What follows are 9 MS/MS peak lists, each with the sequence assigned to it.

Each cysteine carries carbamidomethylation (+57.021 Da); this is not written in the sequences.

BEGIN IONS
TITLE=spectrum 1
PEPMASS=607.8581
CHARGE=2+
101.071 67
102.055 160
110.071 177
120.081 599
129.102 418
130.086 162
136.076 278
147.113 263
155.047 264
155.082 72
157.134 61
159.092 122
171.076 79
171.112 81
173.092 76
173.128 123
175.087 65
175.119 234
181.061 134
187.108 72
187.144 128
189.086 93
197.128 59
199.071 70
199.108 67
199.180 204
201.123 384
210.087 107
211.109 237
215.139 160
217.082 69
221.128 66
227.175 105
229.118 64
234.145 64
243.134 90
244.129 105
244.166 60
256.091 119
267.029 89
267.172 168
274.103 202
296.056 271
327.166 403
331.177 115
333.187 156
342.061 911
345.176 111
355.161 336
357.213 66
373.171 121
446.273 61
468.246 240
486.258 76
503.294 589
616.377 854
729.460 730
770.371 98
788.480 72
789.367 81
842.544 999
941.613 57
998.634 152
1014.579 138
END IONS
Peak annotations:
y(1) +R 175.119
y(3) +GT 333.187
y(4) +I 446.273
y(5) +G 503.294
y(6) +L 616.377
y(7) +I 729.460
y(8) +L 842.544
y(9) +V 941.613
y(10) +G 998.634
b(2) +ES 217.082
b(3) +G 274.103
b(4) +V 373.171
b(5) +L 486.258
b(2)-18 199.071
b(3)-18 256.091
b(4)-18 355.161
b(5)-18 468.246
a(1) 102.055
a(2) 189.086
a(4) 345.176
int. LG 171.112
int. LI-28 199.180
int. LI 227.175
int. SGV 244.129
int. SGVL 357.213
Sequences that fit: {"ESGVLILGIGTR": "very high, 99%"}

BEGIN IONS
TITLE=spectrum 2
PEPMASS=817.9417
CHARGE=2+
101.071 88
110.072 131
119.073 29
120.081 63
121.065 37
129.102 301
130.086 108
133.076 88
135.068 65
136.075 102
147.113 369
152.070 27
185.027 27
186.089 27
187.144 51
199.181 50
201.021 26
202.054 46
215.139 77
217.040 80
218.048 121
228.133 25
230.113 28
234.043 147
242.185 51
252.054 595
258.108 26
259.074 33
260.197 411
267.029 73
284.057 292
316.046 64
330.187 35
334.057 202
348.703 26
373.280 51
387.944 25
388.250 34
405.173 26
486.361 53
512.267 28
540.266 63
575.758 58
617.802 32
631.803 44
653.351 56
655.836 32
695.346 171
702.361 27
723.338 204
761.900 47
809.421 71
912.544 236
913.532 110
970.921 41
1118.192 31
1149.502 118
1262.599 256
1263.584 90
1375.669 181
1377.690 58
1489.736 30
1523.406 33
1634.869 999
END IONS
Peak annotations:
y(1) +K 147.113
y(2) +L 260.197
y(3) +I 373.280
y(4) +L 486.361
y(8) 912.544
b(2) +LT 215.139
b(6) 723.338
b(11) 1262.599
b(11)^2 631.803
y(1)-18 129.102
y(1)-17 130.086
y(2)-18 242.185
y(12)-17^2 702.361
a(2) 187.144
a(6) 695.346
precursor-17^2 809.421
precursor 1634.869
int. PEAEL 540.266
int. PEAELI 653.351
Imm-Q 101.071
Imm-H 110.072
Sequences that fit: {"LTQENHPEAELILK": "high, 90%"}

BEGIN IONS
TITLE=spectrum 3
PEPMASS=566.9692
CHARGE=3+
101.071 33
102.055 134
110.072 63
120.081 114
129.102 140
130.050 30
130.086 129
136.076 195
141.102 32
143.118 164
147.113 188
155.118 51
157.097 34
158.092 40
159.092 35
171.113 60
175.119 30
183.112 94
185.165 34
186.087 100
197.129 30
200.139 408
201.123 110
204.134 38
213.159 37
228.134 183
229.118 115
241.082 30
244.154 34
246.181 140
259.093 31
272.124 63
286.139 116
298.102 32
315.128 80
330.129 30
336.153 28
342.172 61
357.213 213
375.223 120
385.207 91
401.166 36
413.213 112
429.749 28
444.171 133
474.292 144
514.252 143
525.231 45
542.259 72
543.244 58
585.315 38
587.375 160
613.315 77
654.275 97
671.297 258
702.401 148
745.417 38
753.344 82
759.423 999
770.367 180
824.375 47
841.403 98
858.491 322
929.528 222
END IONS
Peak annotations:
y(1) +K 147.113
y(2) +V 246.181
y(3) +E 375.223
y(4) +V 474.292
y(5) +L 587.375
y(6) +D 702.401
y(7) +G 759.423
y(8) +V 858.491
y(8)^2 429.749
y(9) +A 929.528
b(2) +NI 228.134
b(3) +N 342.172
b(4) +A 413.213
b(5) +E 542.259
b(6) +E 671.297
b(7) +V 770.367
b(8) +A 841.403
y(1)-18 129.102
y(1)-17 130.086
y(3)-18 357.213
b(5)-17 525.231
b(6)-17 654.275
b(7)-17 753.344
b(8)-17 824.375
a(2) 200.139
int. VA-28 143.118
int. VG 157.097
int. NA-28 158.092
int. VA 171.113
int. LV-28 185.165
int. NA 186.087
int. EV-28 201.123
int. LV 213.159
int. EV 229.118
int. EE-18 241.082
int. EE 259.093
int. VGD 272.124
int. GDL 286.139
int. NAE 315.128
int. AEE 330.129
int. VGDL 385.207
int. NAEE 444.171
Imm-E 102.055
Sequences that fit: {"NINAEEVAVGDLVEVK": "very high, 99%"}

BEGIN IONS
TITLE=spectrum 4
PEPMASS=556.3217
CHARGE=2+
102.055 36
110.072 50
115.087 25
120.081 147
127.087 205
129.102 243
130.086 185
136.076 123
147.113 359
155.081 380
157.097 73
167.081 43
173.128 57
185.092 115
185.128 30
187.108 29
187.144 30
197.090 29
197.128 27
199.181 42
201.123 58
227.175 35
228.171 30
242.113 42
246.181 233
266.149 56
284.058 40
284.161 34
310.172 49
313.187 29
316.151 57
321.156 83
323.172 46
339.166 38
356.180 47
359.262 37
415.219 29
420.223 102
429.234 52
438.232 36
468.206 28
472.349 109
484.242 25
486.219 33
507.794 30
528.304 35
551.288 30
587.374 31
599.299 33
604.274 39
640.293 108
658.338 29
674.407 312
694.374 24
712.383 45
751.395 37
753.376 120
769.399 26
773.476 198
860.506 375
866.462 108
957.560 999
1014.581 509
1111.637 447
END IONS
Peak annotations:
y(1) +K 147.113
y(2) +V 246.181
y(3) +I 359.262
y(4) +L 472.349
y(5) +D 587.374
y(6) +S 674.407
y(7) +V 773.476
y(8) +S 860.506
y(9) +P 957.560
y(10) +G 1014.581
y(10)^2 507.794
b(2) +PG 155.081
b(4) +PS 339.166
b(5) +V 438.232
b(7) +SD 640.293
b(8) +L 753.376
b(9) +I 866.462
y(1)-18 129.102
y(1)-17 130.086
y(2)-18 228.171
b(4)-18 321.156
b(5)-18 420.223
a(2) 127.087
precursor 1111.637
int. PS-28 157.097
int. PS-18 167.081
int. PS 185.092
int. SV 187.108
int. LI-28 199.181
int. LI 227.175
int. GPS 242.113
int. PSV-18 266.149
int. PSV 284.161
int. SDL 316.151
int. VSDL 415.219
int. SDLI 429.234
int. PSVSD 486.219
int. PSVSDL 599.299
Sequences that fit: {"PGPSVSDLIVK": "high, 90%"}

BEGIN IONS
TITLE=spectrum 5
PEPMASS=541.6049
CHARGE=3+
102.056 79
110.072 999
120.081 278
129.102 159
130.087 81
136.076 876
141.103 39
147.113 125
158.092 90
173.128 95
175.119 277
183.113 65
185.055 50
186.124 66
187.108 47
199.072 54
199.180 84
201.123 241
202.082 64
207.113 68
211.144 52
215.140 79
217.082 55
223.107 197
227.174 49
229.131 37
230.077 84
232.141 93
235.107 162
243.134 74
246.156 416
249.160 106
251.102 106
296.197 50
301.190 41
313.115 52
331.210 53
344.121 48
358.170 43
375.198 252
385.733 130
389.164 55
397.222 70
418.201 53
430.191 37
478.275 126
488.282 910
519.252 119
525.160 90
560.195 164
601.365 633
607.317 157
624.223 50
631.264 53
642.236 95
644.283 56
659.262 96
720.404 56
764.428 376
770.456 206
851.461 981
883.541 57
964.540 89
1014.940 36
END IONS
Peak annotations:
y(1) +R 175.119
y(2) +A 246.156
y(3) +E 375.198
y(4) +L 488.282
y(5) +I 601.365
y(5)^2 301.190
y(6) +Y 764.428
y(7) +S 851.461
y(8) +I 964.540
b(2) +ND 230.077
b(4) +GG 344.121
b(6) +SE 560.195
b(7) +V 659.262
y(1)-17 158.092
y(2)-17 229.131
y(3)-17 358.170
b(7)-17 642.236
a(2) 202.082
a(7) 631.264
int. IS-28 173.128
int. IS-18 183.113
int. SE-18 199.072
int. IL-28 199.180
int. IS 201.123
int. LE-28 215.140
int. SE 217.082
int. SY-28 223.107
int. IL 227.174
int. LE 243.134
int. SY 251.102
Imm-E 102.056
Imm-Y 136.076
Sequences that fit: {"NDGGSEVISYILEAR": "very high, 99%"}

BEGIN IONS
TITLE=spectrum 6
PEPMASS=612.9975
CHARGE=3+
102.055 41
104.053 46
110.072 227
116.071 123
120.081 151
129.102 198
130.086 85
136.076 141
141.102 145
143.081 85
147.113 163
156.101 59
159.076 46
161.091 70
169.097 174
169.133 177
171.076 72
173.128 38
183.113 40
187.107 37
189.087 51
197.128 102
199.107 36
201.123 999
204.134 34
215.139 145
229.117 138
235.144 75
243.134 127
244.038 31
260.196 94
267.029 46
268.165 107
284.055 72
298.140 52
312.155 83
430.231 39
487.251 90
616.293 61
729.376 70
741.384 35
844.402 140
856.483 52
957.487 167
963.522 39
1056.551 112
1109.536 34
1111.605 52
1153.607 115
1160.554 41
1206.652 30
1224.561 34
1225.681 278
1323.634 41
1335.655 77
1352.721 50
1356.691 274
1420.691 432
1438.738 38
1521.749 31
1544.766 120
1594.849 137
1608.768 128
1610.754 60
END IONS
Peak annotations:
y(1) +K 147.113
y(2) +L 260.196
y(12) 1352.721
y(13)^2 +E 741.384
y(14) +I 1594.849
b(2) +LE 243.134
y(1)-18 129.102
y(1)-17 130.086
a(2) 215.139
Imm-E 102.055
Imm-H 110.072
Sequences that fit: {"LEIELDNVRGTAHELK": "high, 90%"}

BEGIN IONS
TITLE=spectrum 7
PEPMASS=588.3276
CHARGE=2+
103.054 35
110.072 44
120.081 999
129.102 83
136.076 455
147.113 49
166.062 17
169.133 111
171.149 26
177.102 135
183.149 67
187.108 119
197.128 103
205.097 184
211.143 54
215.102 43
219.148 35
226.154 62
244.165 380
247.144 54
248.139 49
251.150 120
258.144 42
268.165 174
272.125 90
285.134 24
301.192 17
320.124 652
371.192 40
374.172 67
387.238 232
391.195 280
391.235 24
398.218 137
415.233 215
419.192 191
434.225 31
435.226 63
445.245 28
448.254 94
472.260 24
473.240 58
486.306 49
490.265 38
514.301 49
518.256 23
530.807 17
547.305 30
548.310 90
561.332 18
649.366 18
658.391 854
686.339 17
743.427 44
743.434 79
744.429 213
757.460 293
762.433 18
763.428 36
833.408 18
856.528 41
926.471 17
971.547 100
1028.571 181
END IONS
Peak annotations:
y(1) +K 147.113
y(2) +P 244.165
y(3) +F 391.235
y(4) +G 448.254
y(6) +PL 658.391
y(7) +V 757.460
y(8) +V 856.528
y(9) +D 971.547
y(10) +G 1028.571
b(2) +FG 205.097
b(3) +D 320.124
b(4) +V 419.192
b(5) +V 518.256
y(1)-18 129.102
y(2)-18 226.154
a(2) 177.102
a(4) 391.195
a(5) 490.265
int. VP-28 169.133
int. PL-28 183.149
int. DV-28 187.108
int. VP 197.128
int. PL 211.143
int. DV 215.102
int. PLG 268.165
int. GDV 272.125
int. GDVV 371.192
int. PLGF 415.233
Imm-F 120.081
Sequences that fit: {"FGDVVPLGFPK": "very high, 99%"}

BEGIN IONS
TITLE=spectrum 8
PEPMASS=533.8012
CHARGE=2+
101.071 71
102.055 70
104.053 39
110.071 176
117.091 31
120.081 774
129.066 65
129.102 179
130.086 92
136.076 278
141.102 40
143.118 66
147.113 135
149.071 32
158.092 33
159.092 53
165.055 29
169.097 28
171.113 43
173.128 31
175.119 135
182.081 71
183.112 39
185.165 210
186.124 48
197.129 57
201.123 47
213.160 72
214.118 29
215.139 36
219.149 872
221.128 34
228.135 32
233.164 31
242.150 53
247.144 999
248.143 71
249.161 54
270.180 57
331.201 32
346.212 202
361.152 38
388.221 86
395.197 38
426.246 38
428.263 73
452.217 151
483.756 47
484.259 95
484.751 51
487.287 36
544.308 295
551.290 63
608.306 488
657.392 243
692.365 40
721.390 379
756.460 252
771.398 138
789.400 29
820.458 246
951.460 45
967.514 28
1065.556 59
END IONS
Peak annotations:
y(1) +K 147.113
y(3) +M[+15.9949]T 395.197
y(4) +G 452.217
y(5) +V 551.290
y(6) +G 608.306
y(7) +I 721.390
y(8) +V 820.458
b(2) +VF 247.144
b(3) +V 346.212
y(1)-18 129.102
y(1)-17 130.086
y(4)-64 388.221
y(5)-64 487.287
y(6)-64 544.308
y(7)-64 657.392
y(8)-64 756.460
a(2) 219.149
int. IG-28 143.118
int. IG 171.113
int. VI-28 185.165
int. VI 213.160
int. GVG 214.118
int. VIG 270.180
int. GVGM[+15.9949] 361.152
Imm-M 104.053
Imm-F 120.081
Sequences that fit: {"VFVIGVGM[+15.9949]TK": "very high, 99%"}

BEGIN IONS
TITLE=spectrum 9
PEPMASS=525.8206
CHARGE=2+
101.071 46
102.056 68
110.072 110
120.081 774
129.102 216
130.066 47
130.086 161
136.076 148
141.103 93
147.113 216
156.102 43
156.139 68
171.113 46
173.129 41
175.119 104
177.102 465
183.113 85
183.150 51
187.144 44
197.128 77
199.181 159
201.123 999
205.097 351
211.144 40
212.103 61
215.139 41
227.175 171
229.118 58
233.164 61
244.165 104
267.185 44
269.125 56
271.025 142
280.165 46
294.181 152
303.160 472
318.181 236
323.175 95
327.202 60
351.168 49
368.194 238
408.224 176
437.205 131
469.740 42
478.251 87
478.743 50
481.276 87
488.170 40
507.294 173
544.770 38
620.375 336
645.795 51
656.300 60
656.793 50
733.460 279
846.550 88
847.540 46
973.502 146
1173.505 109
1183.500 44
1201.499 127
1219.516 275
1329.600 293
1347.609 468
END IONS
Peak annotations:
y(1) +K 147.113
y(2) +F 294.181
y(3) +N 408.224
y(4) +V 507.294
y(5) +L 620.375
y(6) +L 733.460
y(7) +L 846.550
b(2) +GF 205.097
b(3) +L 318.181
y(1)-18 129.102
y(1)-17 130.086
a(2) 177.102
int. LVN 327.202
Imm-F 120.081
Sequences that fit: {"GFLLLVNFK": "very high, 99%"}

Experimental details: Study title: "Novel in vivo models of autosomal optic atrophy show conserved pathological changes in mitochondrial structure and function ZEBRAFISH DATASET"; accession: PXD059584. The origin of the sample is Danio rerio. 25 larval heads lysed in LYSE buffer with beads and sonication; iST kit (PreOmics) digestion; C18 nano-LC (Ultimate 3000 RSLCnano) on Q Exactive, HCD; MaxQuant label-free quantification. enzyme=trypsin. Source instrument: Q Exactive. The software merged each recognised isotope cluster into one peak at charge 1.